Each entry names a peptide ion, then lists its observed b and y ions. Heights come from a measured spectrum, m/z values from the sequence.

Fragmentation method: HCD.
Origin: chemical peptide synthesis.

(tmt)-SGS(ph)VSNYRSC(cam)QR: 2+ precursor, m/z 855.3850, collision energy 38
175.12: 100 [y_1]
303.18: 29 [y_2]
317.20: 61 [b_1]
374.22: 61 [b_2]
463.21: 21 [y_3]
492.23: 10 [y_7++]
535.74: 16 [y_8++]
550.24: 71 [y_4]
585.28: 24 [y_9++]
706.34: 10 [y_5]
869.40: 19 [y_6]
983.45: 11 [y_7]
1070.48: 14 [y_8]

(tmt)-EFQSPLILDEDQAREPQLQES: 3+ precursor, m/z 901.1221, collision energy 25
235.09: 6 [y_2]
363.15: 12 [y_3]
476.24: 6 [y_4]
634.34: 3 [b_3]
701.35: 24 [y_6]
721.37: 15 [b_4]
830.39: 3 [y_7]
931.51: 26 [b_6]
936.49: 44 [b_14++]
986.49: 12 [y_8]
1001.01: 100 [b_15++]
1044.59: 21 [b_7]
1049.54: 6 [b_16++]
1057.53: 9 [y_9]
1113.57: 82 [b_17++]
1157.68: 6 [b_8]
1170.11: 74 [b_18++]
1234.14: 35 [b_19++]
1272.70: 9 [b_9]
1300.61: 6 [y_11]
1516.77: 3 [b_11]
1544.68: 3 [y_13]

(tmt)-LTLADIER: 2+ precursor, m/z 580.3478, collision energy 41
175.12: 72 [y_1]
304.16: 6 [y_2]
343.25: 23 [b_1]
417.25: 74 [y_3]
444.30: 24 [b_2]
532.27: 5 [y_4]
557.39: 22 [b_3]
603.31: 6 [y_5]
628.42: 16 [b_4]
716.39: 7 [y_6]
743.45: 100 [b_5]
817.44: 19 [y_7]
856.53: 8 [b_6]

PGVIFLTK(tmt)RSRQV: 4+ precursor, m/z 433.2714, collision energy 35
118.09: 2 [y_1]
155.08: 18 [b_2]
254.15: 6 [b_3]
367.23: 2 [b_4]
402.25: 1 [y_3]
455.28: 11 [y_9+++]
489.28: 3 [y_4]
492.98: 37 [y_10+++]
514.30: 2 [b_5]
526.00: 23 [y_11+++]
545.01: 100 [y_12+++]
552.35: 3 [y_7++]
608.89: 4 [y_8++]
682.42: 13 [y_9++]
738.96: 22 [y_10++]

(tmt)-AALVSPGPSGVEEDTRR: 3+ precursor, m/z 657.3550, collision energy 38
166.11: 2 [y_2++]
175.12: 46 [y_1]
216.64: 66 [y_3++]
274.15: 14 [y_4++]
301.21: 23 [b_1]
331.22: 2 [y_2]
338.67: 17 [y_5++]
372.24: 47 [b_2]
403.19: 5 [y_6++]
432.27: 19 [y_3]
452.73: 4 [y_7++]
481.24: 11 [y_8++]
485.33: 93 [b_3]
524.75: 2 [y_9++]
547.29: 6 [y_4]
573.28: 37 [y_10++]
584.40: 93 [b_4]
601.79: 15 [y_11++]
650.32: 72 [y_12++]
671.43: 100 [b_5]
676.34: 8 [y_5]
693.83: 23 [y_13++]
743.37: 8 [y_14++]
799.91: 6 [y_15++]
805.38: 8 [y_6]
825.50: 29 [b_7]
835.43: 11 [y_16++]
898.47: 8 [b_16++]
904.45: 1 [y_7]
961.47: 5 [y_8]
1048.50: 3 [y_9]
1066.61: 3 [b_10]
1145.55: 3 [y_10]
1202.58: 4 [y_11]
1386.66: 1 [y_13]
1538.79: 2 [b_14]

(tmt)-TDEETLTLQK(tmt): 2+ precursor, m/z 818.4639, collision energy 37
331.22: 25 [b_1]
376.28: 100 [y_1]
446.24: 86 [b_2]
504.33: 52 [y_2]
575.29: 35 [b_3]
617.42: 42 [y_3]
704.33: 43 [b_4]
718.47: 45 [y_4]
805.38: 59 [b_5]
831.55: 24 [y_5]
918.46: 41 [b_6]
932.60: 17 [y_6]
1019.51: 40 [b_7]
1061.64: 11 [y_7]
1132.59: 15 [b_8]
1190.68: 14 [y_8]
1260.65: 18 [b_9]
1305.71: 7 [y_9]

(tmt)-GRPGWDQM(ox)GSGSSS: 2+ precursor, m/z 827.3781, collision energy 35
106.05: 5 [y_1]
193.08: 23 [y_2]
280.11: 5 [y_3]
287.19: 5 [b_1]
337.14: 2 [y_4]
424.17: 5 [y_5]
443.29: 34 [b_2]
481.19: 7 [y_6]
513.77: 30 [b_7++]
587.29: 11 [b_8++]
597.37: 5 [b_4]
615.80: 9 [b_9++]
659.31: 11 [b_10++]
687.82: 16 [b_11++]
731.34: 23 [b_12++]
756.28: 5 [y_8]
774.86: 14 [b_13++]
783.45: 14 [b_5]
898.47: 100 [b_6]
1026.53: 20 [b_7]
1173.57: 2 [b_8]
1211.46: 5 [y_12]
1317.62: 5 [b_10]

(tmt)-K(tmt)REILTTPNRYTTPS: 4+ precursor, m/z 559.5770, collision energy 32
203.10: 75 [y_2]
294.22: 1 [b_1++]
304.15: 3 [y_3]
366.92: 2 [b_5+++]
372.27: 1 [b_2++]
400.60: 4 [b_6+++]
434.28: 8 [b_7+++]
436.79: 1 [b_3++]
468.23: 1 [y_8++]
549.87: 3 [b_5++]
556.68: 9 [b_10+++]
600.40: 5 [b_6++]
611.04: 2 [b_11+++]
644.72: 19 [b_12+++]
650.92: 7 [b_7++]
678.40: 100 [b_13+++]
756.47: 1 [b_9++]
935.46: 6 [y_8]